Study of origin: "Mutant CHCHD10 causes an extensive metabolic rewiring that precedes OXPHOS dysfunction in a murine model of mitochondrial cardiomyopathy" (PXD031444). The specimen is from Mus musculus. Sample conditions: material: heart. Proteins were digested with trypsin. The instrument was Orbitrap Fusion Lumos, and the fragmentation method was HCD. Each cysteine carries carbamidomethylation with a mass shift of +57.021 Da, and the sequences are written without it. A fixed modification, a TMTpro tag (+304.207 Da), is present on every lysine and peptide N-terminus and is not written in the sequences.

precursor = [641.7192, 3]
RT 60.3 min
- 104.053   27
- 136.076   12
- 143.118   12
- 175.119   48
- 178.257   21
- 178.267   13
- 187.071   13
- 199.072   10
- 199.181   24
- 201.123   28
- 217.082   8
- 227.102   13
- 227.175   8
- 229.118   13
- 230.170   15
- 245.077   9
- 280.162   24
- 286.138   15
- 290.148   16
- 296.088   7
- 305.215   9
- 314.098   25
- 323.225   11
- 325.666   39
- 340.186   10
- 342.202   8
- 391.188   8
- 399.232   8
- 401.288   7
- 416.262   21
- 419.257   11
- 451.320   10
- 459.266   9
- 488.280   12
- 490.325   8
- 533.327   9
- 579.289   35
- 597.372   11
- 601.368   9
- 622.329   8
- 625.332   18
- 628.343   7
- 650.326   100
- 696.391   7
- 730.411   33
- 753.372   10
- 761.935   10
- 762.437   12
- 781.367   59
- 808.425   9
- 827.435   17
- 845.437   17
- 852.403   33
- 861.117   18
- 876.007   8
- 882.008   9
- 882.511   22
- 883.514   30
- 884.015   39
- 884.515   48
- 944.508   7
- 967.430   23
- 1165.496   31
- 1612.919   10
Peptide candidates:
- KLEVN[Deamidated]EAELLR (0.85)
- other (0.15)
Elemental formula: C73[13C]14H149N17[15N]4O26
Calculated monoisotopic mass: 1922.1334 Da
Precursor error: +1.2 ppm
Matched intensity: 15%
Backbone bonds with an ion: 6 of 10
Protein match: Caveolae-associated protein 1 (Cavin1, O54724)
Taxon: Mus musculus
Neutral mass: 1922.136 Da
Ions assigned:
mz,ion
175.119,y1
305.215,whole tag
401.288,y3
490.325,b3 2+
597.372,b5 2+
601.368,y5
730.411,y6
761.935,b8 2+
762.437,b8 2+ isotope
845.437,y7
944.508,y8